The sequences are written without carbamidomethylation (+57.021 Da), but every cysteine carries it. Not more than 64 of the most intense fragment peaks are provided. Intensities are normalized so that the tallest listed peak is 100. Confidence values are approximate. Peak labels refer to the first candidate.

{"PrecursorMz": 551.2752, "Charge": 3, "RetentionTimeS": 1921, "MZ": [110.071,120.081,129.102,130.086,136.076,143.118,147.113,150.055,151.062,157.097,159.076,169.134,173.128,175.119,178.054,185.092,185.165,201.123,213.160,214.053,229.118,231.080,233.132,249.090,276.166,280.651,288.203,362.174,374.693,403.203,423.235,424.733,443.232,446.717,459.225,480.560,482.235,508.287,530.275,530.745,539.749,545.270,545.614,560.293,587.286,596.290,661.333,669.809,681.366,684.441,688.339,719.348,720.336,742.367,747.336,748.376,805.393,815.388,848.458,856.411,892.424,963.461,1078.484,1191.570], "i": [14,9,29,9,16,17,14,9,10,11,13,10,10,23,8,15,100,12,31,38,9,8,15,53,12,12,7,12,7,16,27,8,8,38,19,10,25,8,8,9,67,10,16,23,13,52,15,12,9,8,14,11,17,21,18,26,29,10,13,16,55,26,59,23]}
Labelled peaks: 185.165 = a2; 539.749 = y10^2; 1078.484 = y10; 892.424 = y8; 249.090 = int TM[+15.9949]; 596.290 = y11^2; 446.717 = y8^2; 213.160 = b2; 805.393 = y7; 423.235 = y3; 748.376 = y6; 963.461 = y9; 482.235 = y9^2; 175.119 = y1; 560.293 = y4; 1191.570 = y11; 720.336 = y13^2; 403.203 = y7^2; 661.333 = y5; 110.071 = H immonium; 159.076 = int AS; 587.286 = y11-18^2; 276.166 = y2; 362.174 = int TM[+15.9949]L; 201.123 = int VT; 280.651 = y4^2; 669.809 = y12^2; 173.128 = int VT-28; 480.560 = y13^3; 545.270 = precursor-18^3; 120.081 = F immonium; 530.745 = y10-18^2; 229.118 = int LN[+0.9840]; 231.080 = int TM[+15.9949]-18; 443.232 = b4-18; 374.693 = y6^2
Best match: LVTM[+15.9949]LN[+0.9840]ASGSTHFTR
Chance of being right: 99%
Alternative assignments: -
Modified residues: oxidation on M4 and deamidation on N6 | Intensity explained: 70% | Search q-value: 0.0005 | From protein: Mitogen-activated protein kinase kinase kinase 1 (Map3k1, P53349) | Protein positions: 833-847 | Residues the ladder does not order: L1-V2

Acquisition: Material from Mus musculus was analysed. The digestion used trypsin. Peptides were fragmented with HCD and the spectra were recorded on Orbitrap Eclipse.